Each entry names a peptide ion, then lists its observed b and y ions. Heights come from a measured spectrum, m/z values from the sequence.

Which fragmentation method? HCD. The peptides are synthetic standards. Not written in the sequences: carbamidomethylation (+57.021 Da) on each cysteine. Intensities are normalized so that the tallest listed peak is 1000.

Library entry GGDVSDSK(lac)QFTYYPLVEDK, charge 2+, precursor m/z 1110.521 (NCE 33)
700.388 | 1000 y6
863.451 | 287 y7
490.251 | 225 y4
230.077 | 219 b3
391.182 | 197 y3
1274.630 | 178 y10
262.140 | 166 y2
1127.562 | 147 y9
1026.514 | 111 y8
1402.689 | 87 y11
147.113 | 75 y1
329.146 | 71 b4
416.178 | 58 b5
603.335 | 53 y5
818.353 | 32 b8
1093.480 | 28 b10
531.205 | 27 b6
1602.805 | 27 y12
1689.837 | 23 y13
115.050 | 19 b2
1804.864 | 17 y14
547.243 | 17 b10(2+)

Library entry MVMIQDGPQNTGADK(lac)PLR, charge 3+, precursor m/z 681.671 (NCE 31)
231.116 | 1000 b2
828.457 | 828 y7
362.157 | 542 b3
385.256 | 483 y3
585.372 | 455 y4
700.399 | 311 y5
175.119 | 281 y1
771.436 | 273 y6
929.505 | 234 y8
663.344 | 163 y12(2+)
1043.548 | 155 y9
475.241 | 116 b4
603.299 | 73 b5
775.348 | 61 b7
718.326 | 55 b6
386.222 | 54 y6(2+)
288.203 | 36 y2
465.256 | 29 y8(2+)
293.190 | 29 y4(2+)
414.732 | 23 y7(2+)
1440.708 | 22 y13
1171.607 | 22 y10
350.703 | 21 y5(2+)
784.887 | 16 y14(2+)
1114.502 | 16 b10
634.833 | 13 y11(2+)
1000.459 | 12 b9
1325.681 | 11 y12
956.483 | 10 y17(2+)
1268.659 | 10 y11
1568.766 | 10 y14
841.429 | 7 y15(2+)
872.400 | 5 b8
193.132 | 4 y3(2+)
906.949 | 4 y16(2+)
934.948 | 4 b17(2+)
829.879 | 2 b15(2+)
1272.571 | 2 b12
1458.635 | 1 b14

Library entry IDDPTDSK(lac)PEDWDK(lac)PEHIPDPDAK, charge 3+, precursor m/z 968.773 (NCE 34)
430.230 | 1000 y4
642.309 | 593 y6
218.150 | 451 y2
980.950 | 337 y16(2+)
1118.548 | 292 y10
344.145 | 124 b3
1318.664 | 113 y11
229.118 | 100 b2
755.393 | 100 y7
147.113 | 93 y1
944.421 | 88 b8
657.273 | 63 b6
659.836 | 62 y11(2+)
892.452 | 58 y8
333.177 | 52 y3
545.257 | 52 y5
867.902 | 43 y14(2+)
1433.691 | 42 y12
542.246 | 36 b5
744.305 | 36 b7
1124.524 | 36 y18(2+)
1182.037 | 36 y19(2+)
1081.008 | 34 y17(2+)
1734.797 | 34 y14
1960.892 | 34 y16
810.389 | 32 y13(2+)
942.413 | 32 b15(2+)
1281.088 | 30 y21(2+)
1619.770 | 25 y13
1021.495 | 21 y9

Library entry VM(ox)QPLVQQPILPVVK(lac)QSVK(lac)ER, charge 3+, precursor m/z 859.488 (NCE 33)
1313.742 | 1000 y10
940.492 | 311 b8
1018.553 | 274 y7
1117.621 | 268 y8
684.375 | 259 b6
818.437 | 238 y6
690.378 | 202 y5
657.375 | 197 y10(2+)
175.119 | 188 y1
1426.826 | 185 y11
585.307 | 139 b5
375.170 | 138 b3
812.433 | 117 b7
1636.963 | 102 y13
504.278 | 100 y3
247.111 | 83 b2
603.346 | 74 y4
304.162 | 56 y2
1150.629 | 54 b10
1216.690 | 49 y9
713.917 | 49 y11(2+)
1263.713 | 38 b11
509.780 | 36 y7(2+)